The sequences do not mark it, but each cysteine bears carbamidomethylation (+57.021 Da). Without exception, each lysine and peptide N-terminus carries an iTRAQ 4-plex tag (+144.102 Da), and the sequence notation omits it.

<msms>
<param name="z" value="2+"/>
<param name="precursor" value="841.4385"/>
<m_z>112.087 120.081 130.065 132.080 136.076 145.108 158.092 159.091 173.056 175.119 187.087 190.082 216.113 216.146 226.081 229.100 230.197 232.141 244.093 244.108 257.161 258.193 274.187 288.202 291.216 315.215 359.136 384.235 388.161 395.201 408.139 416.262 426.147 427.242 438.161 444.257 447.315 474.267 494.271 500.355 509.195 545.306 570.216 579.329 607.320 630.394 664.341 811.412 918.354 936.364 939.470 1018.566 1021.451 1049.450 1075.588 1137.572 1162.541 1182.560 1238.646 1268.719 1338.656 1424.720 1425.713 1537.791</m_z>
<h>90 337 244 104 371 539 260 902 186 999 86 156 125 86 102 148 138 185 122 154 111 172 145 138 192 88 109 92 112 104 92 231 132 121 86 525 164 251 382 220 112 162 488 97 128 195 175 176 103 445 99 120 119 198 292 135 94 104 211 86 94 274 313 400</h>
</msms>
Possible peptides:
#1 SLEAACLALDVGYR [probable]
Modifications: only the fixed ones | Theoretical neutral mass: 1680.8627 Da | Precursor mass error: -0.1 ppm | Cleavages seen: 6 of 13 | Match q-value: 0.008 | Order taken from the database: L2-E3, A5-D10, G12-Y13
Peak assignments: 112.087 [immonium R-17] | 136.076 [immonium Y] | 145.108 [whole tag] | 158.092 [y1-17] | 175.119 [y1] | 232.141 [b1] | 395.201 [y3] | 474.267 [b3] | 494.271 [y4] | 545.306 [b4] | 1137.572 [y10]

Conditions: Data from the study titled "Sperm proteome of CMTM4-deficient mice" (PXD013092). Taxonomy: Mus musculus. Sample details: material: sperm; itraq mix: Cmtm4 knockout and wild type. The digestion used trypsin. MS/MS acquired on Q Exactive.